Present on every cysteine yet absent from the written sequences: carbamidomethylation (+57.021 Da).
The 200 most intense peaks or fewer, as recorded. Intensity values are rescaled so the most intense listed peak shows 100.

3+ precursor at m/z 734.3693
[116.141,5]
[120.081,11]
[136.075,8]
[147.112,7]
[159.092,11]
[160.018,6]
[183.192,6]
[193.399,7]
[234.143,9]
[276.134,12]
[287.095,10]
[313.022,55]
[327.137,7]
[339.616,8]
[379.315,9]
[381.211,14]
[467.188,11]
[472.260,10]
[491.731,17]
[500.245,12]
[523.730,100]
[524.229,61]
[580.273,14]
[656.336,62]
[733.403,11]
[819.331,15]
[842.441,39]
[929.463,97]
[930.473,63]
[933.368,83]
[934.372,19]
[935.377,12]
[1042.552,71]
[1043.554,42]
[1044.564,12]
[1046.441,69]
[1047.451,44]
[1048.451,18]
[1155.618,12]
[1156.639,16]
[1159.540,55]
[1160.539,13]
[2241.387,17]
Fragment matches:
523.730 → b9^2
929.463 → y8
933.368 → b8
1042.552 → y9
1046.441 → b9
930.473 → y8+i
656.336 → y5
524.229 → b9^2+i
1159.540 → b10
1047.451 → b9+i
1043.554 → y9+i
842.441 → y7
934.372 → b8+i
1048.451 → b9+2i
819.331 → b7
580.273 → b10^2
381.211 → y3
1160.539 → b10+i
276.134 → internal-FQ
935.377 → b8+2i
1044.564 → y9+2i
500.245 → b4
120.081 → immonium F
467.188 → b8^2
287.095 → internal-GDN
234.143 → y2
147.112 → y1
Candidate peptides:
#1 RDEVM(+15.99)GDNLLLSSVFQFSK: 99%
Mods: oxidation on M5
Elemental formula: C96H153N25O32S
Theoretical neutral mass: 2200.0834 Da
Error: +1.2 ppm
Precursor neutral mass: 2200.086 Da
Order not shown by the fragments: R1-V4, M5-D7, S13-V14, F15-Q16

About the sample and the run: Organism(s): Homo sapiens. Acquired with HCD fragmentation.